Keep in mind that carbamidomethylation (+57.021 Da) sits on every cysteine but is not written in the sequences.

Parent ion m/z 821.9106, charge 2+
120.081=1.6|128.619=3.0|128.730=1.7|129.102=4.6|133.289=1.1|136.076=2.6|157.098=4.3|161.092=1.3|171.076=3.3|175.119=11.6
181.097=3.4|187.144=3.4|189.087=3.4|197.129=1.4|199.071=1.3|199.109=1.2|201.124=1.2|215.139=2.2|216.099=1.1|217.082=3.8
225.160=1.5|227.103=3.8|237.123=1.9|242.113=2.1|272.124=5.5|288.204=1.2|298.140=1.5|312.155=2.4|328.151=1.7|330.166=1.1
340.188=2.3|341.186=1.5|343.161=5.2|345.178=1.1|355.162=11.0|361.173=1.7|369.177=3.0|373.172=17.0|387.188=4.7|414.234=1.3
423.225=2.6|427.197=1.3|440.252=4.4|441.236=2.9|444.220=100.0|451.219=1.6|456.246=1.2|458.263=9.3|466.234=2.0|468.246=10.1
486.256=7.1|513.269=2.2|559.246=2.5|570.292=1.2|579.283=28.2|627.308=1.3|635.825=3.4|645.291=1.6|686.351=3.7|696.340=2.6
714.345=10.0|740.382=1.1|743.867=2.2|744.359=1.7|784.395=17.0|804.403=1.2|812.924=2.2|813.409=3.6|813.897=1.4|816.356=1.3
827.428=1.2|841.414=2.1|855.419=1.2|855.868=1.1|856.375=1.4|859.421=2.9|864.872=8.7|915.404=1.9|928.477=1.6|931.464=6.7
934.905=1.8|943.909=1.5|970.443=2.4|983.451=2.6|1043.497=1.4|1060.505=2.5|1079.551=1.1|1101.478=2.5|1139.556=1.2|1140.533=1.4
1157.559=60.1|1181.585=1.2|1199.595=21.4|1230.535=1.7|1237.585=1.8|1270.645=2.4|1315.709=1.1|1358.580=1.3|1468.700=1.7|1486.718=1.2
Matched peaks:
175.119 → y1+
444.220 → y4+
559.246 → y5+
784.395 → y7+
931.464 → y8+
466.234 → y8++
1060.505 → y9+
1157.559 → y10+
579.283 → y10++
1270.645 → y11+
635.825 → y11++
686.351 → y12++
1486.718 → y13+
743.867 → y13++
157.098 → b2+
272.124 → b3+
373.172 → b4+
486.256 → b5+
859.421 → b8+
1199.595 → b11+
1468.700 → b14+
427.197 → y4-NH3+
1139.556 → y10-H2O+
1140.533 → y10-NH3+
627.308 → y11-NH3++
355.162 → b4-H2O+
468.246 → b5-H2O+
841.414 → b8-H2O+
1181.585 → b11-H2O+
129.102 → a2+
345.178 → a4+
458.263 → a5+
187.144 → internal TL-CO
189.087 → internal DT-CO
197.129 → internal TL-H2O
199.071 → internal DT-H2O
199.109 → internal PE-CO
215.139 → internal TL
217.082 → internal DT
227.103 → internal PE
312.155 → internal DTL-H2O
330.166 → internal DTL
340.188 → internal LPE
441.236 → internal TLPE
714.345 → internal PEFPKD
120.081 → immonium F
First choice: GVDTLPEFPKDPGDR (firm)
Precursor error: +4.1 ppm
Explained intensity: 78%
Cleavages seen: 10 of 14
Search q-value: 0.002
Neutral mass: 1641.807 Da
Order taken from the database: G1-V2, P9-K10, P12-D14

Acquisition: For digestion, trypsin was used. Mass spectrometer Q Exactive, fragmentation HCD.